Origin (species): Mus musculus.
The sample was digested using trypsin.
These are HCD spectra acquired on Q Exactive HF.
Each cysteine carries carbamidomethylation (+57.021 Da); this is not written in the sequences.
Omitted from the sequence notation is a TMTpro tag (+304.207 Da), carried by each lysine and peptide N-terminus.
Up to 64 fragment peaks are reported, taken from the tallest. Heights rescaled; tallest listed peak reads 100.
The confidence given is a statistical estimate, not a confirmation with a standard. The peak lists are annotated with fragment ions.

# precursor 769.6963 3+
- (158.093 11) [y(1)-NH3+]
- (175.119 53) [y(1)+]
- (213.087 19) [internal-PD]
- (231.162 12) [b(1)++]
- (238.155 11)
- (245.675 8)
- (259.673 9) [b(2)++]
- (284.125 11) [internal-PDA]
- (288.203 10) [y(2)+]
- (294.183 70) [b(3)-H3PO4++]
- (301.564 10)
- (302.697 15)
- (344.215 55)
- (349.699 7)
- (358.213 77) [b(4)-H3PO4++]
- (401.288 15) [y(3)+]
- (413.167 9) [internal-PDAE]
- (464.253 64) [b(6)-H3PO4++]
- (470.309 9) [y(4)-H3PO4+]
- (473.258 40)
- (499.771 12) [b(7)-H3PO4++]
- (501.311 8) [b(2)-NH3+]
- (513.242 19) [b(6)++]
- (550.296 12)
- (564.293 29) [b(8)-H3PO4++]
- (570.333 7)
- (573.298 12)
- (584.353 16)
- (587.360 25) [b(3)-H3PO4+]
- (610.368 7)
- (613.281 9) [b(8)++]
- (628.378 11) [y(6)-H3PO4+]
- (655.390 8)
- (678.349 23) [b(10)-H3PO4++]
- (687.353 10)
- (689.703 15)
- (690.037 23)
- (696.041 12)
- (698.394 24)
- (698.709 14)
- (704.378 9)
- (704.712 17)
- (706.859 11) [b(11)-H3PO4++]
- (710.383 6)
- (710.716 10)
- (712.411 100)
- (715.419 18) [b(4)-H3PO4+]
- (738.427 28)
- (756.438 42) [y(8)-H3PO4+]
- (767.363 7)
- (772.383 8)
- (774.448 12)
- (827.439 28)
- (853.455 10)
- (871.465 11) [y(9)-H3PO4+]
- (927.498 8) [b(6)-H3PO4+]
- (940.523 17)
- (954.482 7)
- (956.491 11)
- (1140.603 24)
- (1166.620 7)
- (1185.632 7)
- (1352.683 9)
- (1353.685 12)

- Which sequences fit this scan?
  1) RGS[Phospho]QPDAELDGAGTS[Phospho]LLR (highly likely, 95%)
2) RGS[Phospho]QPDAELDGAGT[Phospho]SLLR (less likely, 5%)

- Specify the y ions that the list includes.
  y1, y2 and y3.

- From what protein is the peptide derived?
  Proline-rich transmembrane protein 3 (Prrt3, Q6PE13), residues 843 to 860.